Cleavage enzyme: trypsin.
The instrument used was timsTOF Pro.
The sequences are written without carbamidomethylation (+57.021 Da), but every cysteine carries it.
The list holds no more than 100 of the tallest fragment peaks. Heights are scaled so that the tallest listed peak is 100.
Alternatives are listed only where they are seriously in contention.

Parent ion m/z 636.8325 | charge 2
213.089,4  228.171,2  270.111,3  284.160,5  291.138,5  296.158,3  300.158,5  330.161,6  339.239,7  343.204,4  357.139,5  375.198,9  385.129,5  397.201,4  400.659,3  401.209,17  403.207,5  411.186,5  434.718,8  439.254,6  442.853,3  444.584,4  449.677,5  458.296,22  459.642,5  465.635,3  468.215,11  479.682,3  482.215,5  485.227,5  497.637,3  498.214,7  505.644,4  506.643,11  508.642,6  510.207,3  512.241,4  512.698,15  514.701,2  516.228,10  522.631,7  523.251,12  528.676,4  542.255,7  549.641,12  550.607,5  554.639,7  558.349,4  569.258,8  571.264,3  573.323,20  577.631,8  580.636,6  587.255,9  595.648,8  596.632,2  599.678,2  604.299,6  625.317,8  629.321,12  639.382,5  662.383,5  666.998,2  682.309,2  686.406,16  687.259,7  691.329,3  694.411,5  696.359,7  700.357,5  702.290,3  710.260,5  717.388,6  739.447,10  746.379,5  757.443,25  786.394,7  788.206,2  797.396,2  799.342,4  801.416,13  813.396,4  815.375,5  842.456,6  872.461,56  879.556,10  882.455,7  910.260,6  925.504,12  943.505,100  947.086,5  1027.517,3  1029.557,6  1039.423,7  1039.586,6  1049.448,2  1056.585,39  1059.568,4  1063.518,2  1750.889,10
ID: SEIADAIDPIKT
Assignment confidence: 99%
Other possibilities: none found
Calculated mass: 1271.6609 Da
Precursor error: -8.2 ppm
Matched intensity: 41%
Bond coverage: 7 of 11
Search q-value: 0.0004
Neutral mass: 1271.650 Da
Peak assignments: 458.296 y4, 573.323 y5, 686.406 y6, 757.443 y7, 872.461 y8, 943.505 y9, 1056.585 y10, 330.161 b3, 516.228 b5, 815.375 b8, 925.504 y9-H2O, 498.214 b5-H2O, 569.258 b6-H2O, 339.239 internal PIK, 439.254 internal IDPI